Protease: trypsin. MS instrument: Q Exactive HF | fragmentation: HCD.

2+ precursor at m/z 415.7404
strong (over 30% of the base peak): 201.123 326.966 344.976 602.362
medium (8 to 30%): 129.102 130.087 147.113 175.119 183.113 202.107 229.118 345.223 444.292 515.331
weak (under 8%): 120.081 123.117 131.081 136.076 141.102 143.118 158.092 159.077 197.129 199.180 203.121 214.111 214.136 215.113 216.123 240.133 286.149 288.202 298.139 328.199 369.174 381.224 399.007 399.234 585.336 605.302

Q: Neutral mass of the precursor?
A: The expression (m/z − 1.00728) × 2 evaluates to 829.466 Da.

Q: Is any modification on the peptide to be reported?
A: No, there is none to report.

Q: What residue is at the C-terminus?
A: Residue: arginine (R).

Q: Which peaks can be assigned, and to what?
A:
- a2, 201.123
- y6, 602.362
- y1, 175.119
- y4, 444.292
- y3, 345.223
- y5, 515.331
- b2, 229.118
- y1-NH3, 158.092
- y3-NH3, 328.199
- b3-H2O, 298.139
- y2, 288.202
- y4-NH3 2+, 214.136
- internal SA-CO, 131.081
- y6-NH3, 585.336
- b4-H2O, 369.174
- internal SA, 159.077

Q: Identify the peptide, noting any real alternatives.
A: DLSAVGIR
Probability correct: 99%

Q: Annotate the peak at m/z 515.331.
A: m/z 515.331 is labelled y5, which refers to the last 5 residues (AVGIR), charge 1+.

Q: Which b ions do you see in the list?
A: b2.

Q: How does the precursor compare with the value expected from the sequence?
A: By calculation the m/z is 415.7402, which means an error of +0.6 ppm.